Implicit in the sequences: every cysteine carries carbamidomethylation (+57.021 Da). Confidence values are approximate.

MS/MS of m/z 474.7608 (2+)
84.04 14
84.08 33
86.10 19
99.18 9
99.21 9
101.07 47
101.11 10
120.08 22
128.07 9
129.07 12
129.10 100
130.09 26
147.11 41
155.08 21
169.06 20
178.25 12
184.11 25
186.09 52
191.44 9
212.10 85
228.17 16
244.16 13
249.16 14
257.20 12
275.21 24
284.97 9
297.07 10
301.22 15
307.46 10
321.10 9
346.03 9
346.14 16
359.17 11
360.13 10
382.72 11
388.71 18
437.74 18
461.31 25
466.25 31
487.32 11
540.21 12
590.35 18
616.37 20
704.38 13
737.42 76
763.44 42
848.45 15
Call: (+26)-GQFESVKK
Assignment confidence: fairly confident, 85%
Next best: none of these (doubtful, 15%)
PTMs: an acetaldehyde adduct on the N-terminus
Calculated monoisotopic mass: 947.5076 Da
Error: -0.6 ppm
Intensity explained: 58%
Bonds covered: 6 of 7
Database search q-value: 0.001
Measured neutral mass: 947.507 Da
Order not shown by the fragments: S5-V6
Fragment annotation: {"b1": 84.04, "imm(K-NH3)": 84.08, "imm(Q)": 101.07, "imm(K)": 101.11, "imm(F)": 120.08, "y1-H2O": 129.10, "y1-NH3": 130.09, "y1": 147.11, "a2": 184.11, "b2": 212.10, "y2-H2O": 257.20, "y2": 275.21, "b3": 359.17, "y4": 461.31, "precursor-NH3 2+": 466.25, "y5": 590.35, "y6": 737.42, "y7-NH3": 848.45}

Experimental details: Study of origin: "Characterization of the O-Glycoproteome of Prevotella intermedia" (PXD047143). Source organism: Prevotella intermedia ATCC 25611 = DSM 20706. Recorded for this sample: strain: ATCC 25611. Protein digestion was performed with trypsin. These spectra were measured on Orbitrap Fusion Lumos.